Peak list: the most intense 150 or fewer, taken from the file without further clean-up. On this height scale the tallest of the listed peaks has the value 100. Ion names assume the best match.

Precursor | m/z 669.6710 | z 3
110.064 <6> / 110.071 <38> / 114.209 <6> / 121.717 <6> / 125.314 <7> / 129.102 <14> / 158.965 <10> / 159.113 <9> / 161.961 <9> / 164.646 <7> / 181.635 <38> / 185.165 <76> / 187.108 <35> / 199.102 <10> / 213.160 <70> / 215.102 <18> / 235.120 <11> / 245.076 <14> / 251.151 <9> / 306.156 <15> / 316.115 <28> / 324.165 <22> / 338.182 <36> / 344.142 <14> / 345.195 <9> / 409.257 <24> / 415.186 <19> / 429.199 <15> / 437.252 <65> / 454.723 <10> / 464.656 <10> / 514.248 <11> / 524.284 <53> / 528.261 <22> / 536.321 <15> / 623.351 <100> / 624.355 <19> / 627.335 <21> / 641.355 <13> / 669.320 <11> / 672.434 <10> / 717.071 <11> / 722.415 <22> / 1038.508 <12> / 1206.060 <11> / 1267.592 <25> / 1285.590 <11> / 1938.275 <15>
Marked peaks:
| m/z | ion |
|---|---|
| 187.108 | y2+ |
| 324.165 | y3+ |
| 437.252 | y4+ |
| 524.284 | y5+ |
| 623.351 | y6+ |
| 722.415 | y7+ |
| 1267.592 | y12+ |
| 213.160 | b2+ |
| 627.335 | b6+ |
| 1285.590 | b12+ |
| 306.156 | y3-H2O+ |
| 185.165 | a2+ |
| 215.102 | VD internal |
| 235.120 | HP internal |
| 245.076 | DE internal |
| 251.151 | LH internal |
| 316.115 | DEA internal |
| 338.182 | SLH internal |
| 429.199 | DEAI internal |
| 110.071 | Imm-H |
| 624.355 | y6+ isotope |
ID: LVVDEAINDDNSVVSLHPA
Assignment confidence: 0.99
Modifications: none
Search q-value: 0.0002
Neutral mass: 2005.991 Da

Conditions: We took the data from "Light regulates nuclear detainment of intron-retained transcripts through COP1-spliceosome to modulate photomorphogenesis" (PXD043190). organism=Arabidopsis thaliana. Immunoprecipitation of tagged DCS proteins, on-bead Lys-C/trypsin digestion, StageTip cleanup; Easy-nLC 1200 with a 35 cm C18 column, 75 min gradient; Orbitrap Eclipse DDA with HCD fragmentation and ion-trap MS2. Sample details: genotype: DCS2 overexpression (YFP tag); treatment: immunoprecipitation bait DCS2 (YFP tag). Cleavage enzyme: trypsin. The peptide ions were fragmented by HCD.